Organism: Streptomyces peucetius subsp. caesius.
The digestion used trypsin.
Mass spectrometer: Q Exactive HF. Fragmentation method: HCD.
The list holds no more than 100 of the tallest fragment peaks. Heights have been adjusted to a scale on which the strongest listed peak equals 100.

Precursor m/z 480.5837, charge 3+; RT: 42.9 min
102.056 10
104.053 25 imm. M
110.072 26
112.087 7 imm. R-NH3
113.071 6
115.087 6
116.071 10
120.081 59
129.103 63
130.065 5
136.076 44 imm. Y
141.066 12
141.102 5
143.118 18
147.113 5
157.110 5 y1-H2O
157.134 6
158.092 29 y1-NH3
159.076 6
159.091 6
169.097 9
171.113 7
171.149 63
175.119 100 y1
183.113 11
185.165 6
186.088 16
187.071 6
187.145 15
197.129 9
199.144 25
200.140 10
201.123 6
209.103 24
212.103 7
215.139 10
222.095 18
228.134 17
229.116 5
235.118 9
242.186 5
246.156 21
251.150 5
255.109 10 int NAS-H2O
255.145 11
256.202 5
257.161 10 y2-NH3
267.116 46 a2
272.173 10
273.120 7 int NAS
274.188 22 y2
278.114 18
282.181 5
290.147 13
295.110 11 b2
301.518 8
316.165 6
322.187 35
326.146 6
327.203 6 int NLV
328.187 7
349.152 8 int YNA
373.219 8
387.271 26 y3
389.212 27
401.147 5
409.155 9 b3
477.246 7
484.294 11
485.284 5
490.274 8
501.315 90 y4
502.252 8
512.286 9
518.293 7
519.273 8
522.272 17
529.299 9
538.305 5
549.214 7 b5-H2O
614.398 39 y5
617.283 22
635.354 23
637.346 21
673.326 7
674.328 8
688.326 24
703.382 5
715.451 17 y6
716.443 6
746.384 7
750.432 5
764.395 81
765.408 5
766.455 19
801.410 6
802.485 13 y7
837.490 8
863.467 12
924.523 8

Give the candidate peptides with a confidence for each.
MYNASASTLNLVR (high, 99%)